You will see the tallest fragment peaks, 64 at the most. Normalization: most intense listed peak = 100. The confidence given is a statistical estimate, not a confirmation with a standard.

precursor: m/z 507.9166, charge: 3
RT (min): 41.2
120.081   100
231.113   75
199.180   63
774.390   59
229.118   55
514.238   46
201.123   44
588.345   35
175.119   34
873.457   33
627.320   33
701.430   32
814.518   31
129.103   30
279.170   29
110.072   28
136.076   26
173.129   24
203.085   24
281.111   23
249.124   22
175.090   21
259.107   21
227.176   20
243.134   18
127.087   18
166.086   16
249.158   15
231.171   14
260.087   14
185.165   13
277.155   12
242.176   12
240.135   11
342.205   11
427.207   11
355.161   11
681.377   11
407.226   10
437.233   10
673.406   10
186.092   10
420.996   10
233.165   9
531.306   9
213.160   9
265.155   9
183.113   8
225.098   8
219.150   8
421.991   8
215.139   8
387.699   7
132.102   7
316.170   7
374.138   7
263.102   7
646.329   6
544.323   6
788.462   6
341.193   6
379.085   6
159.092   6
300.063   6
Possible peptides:
#1 EFDGSIVFISHDR [99%]
Monoisotopic mass: 1520.7260 Da; Error: +1.3 ppm; Share of listed intensity explained: 33%; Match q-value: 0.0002; Precursor neutral mass: 1520.728 Da; Order not shown by the fragments: E1-I6, H11-D12
What each peak is: Imm-H (110.072), Imm-F (120.081), y1 (175.119), a2 (249.124), b2-H2O (259.107), internal DGS (260.087), b3-H2O (374.138), y6²⁺ (387.699), y3 (427.207), y7²⁺ (437.233), y4 (514.238), y5 (627.320), y6 (774.390), y7 (873.457)

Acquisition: Proteins were proteolysed with trypsin. How were the spectra acquired? On Q Exactive, using HCD.